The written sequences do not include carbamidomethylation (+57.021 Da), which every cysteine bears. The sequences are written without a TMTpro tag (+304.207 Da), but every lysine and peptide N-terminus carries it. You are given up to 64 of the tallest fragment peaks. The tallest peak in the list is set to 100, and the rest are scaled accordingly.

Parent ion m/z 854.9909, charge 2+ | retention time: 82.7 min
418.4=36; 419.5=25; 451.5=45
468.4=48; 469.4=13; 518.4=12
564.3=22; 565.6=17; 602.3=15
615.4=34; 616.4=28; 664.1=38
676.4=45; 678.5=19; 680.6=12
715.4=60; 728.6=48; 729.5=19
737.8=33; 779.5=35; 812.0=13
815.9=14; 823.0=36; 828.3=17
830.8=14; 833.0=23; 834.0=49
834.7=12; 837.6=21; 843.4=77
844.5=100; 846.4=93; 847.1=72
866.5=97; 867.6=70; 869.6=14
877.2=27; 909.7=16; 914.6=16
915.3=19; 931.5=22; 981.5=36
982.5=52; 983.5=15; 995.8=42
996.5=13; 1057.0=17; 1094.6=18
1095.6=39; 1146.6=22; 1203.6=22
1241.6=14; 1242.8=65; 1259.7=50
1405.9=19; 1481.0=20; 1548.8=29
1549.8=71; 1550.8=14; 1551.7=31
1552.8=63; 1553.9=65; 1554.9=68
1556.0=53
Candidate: YFIDSTNLK (prob. 99%)
PTMs: only the fixed ones
Molecular formula: C67[13C]14H127N13[15N]4O22
Calculated mass: 1707.9693 Da
Backbone bonds with an ion: 8 of 8
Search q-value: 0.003
Source protein: Zinc finger protein 593 (ZNF593, O00488)
Position in protein: 69-77
Measured neutral mass: 1707.967 Da
What each peak is: {"451.5": "y1", "468.4": "b1", "469.4": "b1 iso1", "564.3": "y2", "615.4": "b2", "678.5": "y3", "728.6": "b3", "729.5": "b3 iso1", "779.5": "y4", "843.4": "b4", "846.4": "p-H2O 2+", "866.5": "y5", "981.5": "y6", "1094.6": "y7", "1241.6": "y8 or b8-NH3"}

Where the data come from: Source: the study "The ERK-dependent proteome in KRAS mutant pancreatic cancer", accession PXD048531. Taxon: Homo sapiens. Recorded for this sample: material: cultured cells; health: pancreatic ductal adenocarcinoma (KRAS mutant); extract: total peptides (global proteome); multiplexed conditions: SCH772984 1 uM vs vehicle (DMSO), 1 h and 24 h; fraction: 16. The proteins underwent trypsin digestion. Mass spectrometer Orbitrap Fusion Lumos, fragmentation CID. Low-resolution MS/MS; allow 0.5 m/z on fragment masses.